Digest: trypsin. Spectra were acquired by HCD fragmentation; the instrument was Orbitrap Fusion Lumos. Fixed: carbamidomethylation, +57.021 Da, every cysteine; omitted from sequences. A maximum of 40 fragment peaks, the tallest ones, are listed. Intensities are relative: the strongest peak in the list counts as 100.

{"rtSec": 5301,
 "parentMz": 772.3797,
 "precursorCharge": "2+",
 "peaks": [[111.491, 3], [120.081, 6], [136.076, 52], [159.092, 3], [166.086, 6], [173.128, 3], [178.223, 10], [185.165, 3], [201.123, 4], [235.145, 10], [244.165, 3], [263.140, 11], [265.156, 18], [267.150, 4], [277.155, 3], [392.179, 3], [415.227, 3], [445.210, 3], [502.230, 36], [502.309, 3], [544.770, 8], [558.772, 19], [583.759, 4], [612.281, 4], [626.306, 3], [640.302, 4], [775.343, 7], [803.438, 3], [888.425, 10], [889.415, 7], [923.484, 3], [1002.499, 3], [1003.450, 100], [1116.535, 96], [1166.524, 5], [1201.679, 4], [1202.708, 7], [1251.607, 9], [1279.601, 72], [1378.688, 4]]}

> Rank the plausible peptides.
NPREDYLDIYVF
Conf.: 0.99
Next best: nothing close

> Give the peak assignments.
imm(F): 120.081
imm(Y): 136.076
y1: 166.086
internal YV-CO: 235.145
internal YV: 263.140
y2: 265.156
internal YL: 277.155
b8++: 502.230
b9++: 558.772
b5: 612.281
b10++: 640.302
b6: 775.343
b7: 888.425
b8: 1003.450
b9: 1116.535
a10: 1251.607
b10: 1279.601
b11: 1378.688

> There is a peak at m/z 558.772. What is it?
Assignment for m/z 558.772: b9++, i.e. the first 9 residues (NPREDYLDI), charge 2+.

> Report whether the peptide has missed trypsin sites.
1 altogether: after R3.

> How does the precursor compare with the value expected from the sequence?
theoretical_mz=772.3750; error=+6.1 ppm.

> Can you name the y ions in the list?
y1 and y2.